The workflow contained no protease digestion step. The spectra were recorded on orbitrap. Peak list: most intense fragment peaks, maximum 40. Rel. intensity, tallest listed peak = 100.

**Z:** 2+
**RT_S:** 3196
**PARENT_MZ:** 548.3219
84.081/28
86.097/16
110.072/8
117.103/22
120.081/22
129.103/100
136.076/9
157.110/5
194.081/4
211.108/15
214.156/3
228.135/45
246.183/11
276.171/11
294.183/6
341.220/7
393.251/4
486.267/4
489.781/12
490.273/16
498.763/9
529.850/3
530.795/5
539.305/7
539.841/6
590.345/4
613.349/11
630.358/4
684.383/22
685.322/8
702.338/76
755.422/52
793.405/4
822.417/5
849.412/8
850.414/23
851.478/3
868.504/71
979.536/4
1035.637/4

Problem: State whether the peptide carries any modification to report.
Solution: Nope.

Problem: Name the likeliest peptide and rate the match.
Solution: VQLAAYRKF
Probability: 99%

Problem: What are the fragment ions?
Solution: 294.183 y2+; 613.349 y4+; 684.383 y5+; 755.422 y6+; 868.504 y7+; 228.135 b2+; 341.220 b3+; 276.171 y2-H2O+; 851.478 y7-NH3+; 979.536 y8-NH3+; 490.273 y8-NH3++; 211.108 b2-NH3+; 84.081 imm K-NH3; 86.097 imm L/I; 120.081 imm F; 136.076 imm Y

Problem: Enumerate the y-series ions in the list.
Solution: y2, y4, y5, y6 and y7.

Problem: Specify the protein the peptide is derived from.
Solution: Solute carrier family 25 member 43 (SLC25A43, Q8WUT9), residues 85 to 93.